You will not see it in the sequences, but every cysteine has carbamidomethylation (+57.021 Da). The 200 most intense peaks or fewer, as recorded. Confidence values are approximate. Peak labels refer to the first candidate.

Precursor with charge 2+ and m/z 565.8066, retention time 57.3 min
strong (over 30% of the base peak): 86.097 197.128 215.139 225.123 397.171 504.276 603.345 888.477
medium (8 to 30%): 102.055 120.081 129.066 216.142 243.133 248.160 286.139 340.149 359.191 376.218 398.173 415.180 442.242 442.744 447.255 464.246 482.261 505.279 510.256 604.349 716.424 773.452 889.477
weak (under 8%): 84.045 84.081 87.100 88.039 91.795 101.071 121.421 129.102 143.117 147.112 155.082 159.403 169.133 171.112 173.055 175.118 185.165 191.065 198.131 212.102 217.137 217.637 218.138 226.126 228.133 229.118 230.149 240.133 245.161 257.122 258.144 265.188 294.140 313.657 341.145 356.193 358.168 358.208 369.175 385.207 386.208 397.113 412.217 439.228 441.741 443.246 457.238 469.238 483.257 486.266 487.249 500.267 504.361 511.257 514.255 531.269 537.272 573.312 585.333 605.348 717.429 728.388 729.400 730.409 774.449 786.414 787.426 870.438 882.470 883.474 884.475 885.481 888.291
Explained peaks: 147.112 -> y1 +K | 248.160 -> y2 +T | 376.218 -> y3 +Q | 447.255 -> y4 +A | 504.276 -> y5 +G | 603.345 -> y6 +V | 716.424 -> y7 +L | 773.452 -> y8 +G | 888.477 -> y9 +D | 243.133 -> b2 +EI | 415.180 -> b4 +DG | 129.102 -> y1-H2O | 230.149 -> y2-H2O | 358.208 -> y3-H2O | 359.191 -> y3-NH3 | 486.266 -> y5-H2O | 487.249 -> y5-NH3 | 585.333 -> y6-H2O | 225.123 -> b2-H2O | 340.149 -> b3-H2O | 397.171 -> b4-H2O | 510.256 -> b5-H2O | 102.055 -> a1 | 215.139 -> a2 | 129.066 -> int. GA | 143.117 -> int. GL-CO | 171.112 -> int. GL | 173.055 -> int. DG | 228.133 -> int. VGA | 229.118 -> int. ID | 257.122 -> int. GAQ | 286.139 -> int. IDG | 356.193 -> int. VGAQ | 385.207 -> int. DGLV | 84.045 -> immonium E-H2O | 84.081 -> immonium K-NH3 | 86.097 -> immonium L/I | 88.039 -> immonium D | 101.071 -> immonium Q | 87.100 -> immonium L/I isotope | 216.142 -> a2 isotope | 226.126 -> b2-H2O isotope | 398.173 -> b4-H2O isotope | 505.279 -> y5 isotope | 511.257 -> b5-H2O isotope | 604.349 -> y6 isotope | 605.348 -> y6 2nd isotope | 717.429 -> y7 isotope | 774.449 -> y8 isotope | 889.477 -> y9 isotope
Top candidate: EIDGLVGAQTK
Probability correct: 99%
Chemical formula: C48H83N13O18; Theoretical neutral mass: 1129.5979 Da; Mass error: +0.7 ppm; Share of listed intensity explained: 74%; Cleavages seen: 9 of 10; Protein: Spore cortex-lytic enzyme (BATR1942_09345, A0ABM5LYN7); Order not fixed by the main ion series: E1-I2

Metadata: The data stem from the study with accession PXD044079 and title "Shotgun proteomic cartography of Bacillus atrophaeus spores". Sampled organism(s): Bacillus atrophaeus ATCC 9372. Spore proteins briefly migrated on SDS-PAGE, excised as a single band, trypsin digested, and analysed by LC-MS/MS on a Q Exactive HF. Recorded for this sample: strain: ATCC 9372; material: spores; extract: SDS-PAGE single band, trypsin digest. The digestion used trypsin. Source instrument: Q Exactive HF.